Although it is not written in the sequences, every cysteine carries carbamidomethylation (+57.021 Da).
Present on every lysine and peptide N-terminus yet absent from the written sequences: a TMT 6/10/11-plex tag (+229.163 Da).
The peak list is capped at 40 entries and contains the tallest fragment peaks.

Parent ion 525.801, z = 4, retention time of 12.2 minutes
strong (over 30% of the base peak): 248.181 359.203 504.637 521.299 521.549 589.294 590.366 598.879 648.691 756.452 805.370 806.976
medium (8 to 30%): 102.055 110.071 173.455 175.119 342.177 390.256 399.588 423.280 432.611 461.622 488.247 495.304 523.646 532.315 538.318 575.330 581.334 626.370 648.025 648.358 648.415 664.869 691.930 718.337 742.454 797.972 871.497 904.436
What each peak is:
102.06	immonium E
175.12	y1
342.18	y3-NH3
359.20	y3
399.59	b6+++
432.61	b7+++
461.62	b8+++
488.25	y4
504.64	b9+++
521.30	p-H2O++++
521.55	p-NH3++++
538.32	b10+++
581.33	b11+++
589.29	y5
590.37	b6-NH3++
598.88	b6++
648.42	b7++
691.93	b8++
718.34	y6
756.45	b9++
797.97	b10-H2O++
805.37	y7
806.98	b10++
871.50	b11++
904.44	y8
Putative peptide: KVRPQEVSETEPSR, probability 0.99
Modifications: only the fixed ones; Monoisotopic mass: 2099.1741 Da; Cleavages seen: 7 of 13; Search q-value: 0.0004; From protein: Cilia- and flagella-associated protein 57 (CFAP57, Q96MR6); Position in protein: 1170-1183; Organism: Homo sapiens; Neutral mass: 2099.175 Da

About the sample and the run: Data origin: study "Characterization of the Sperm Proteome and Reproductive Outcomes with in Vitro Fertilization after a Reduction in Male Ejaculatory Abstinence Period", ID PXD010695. Sample: Homo sapiens. Experimental condition: material: sperm from semen; clinical group: normal. The proteins were cleaved with trypsin. How were the spectra acquired? On Orbitrap Fusion, using HCD.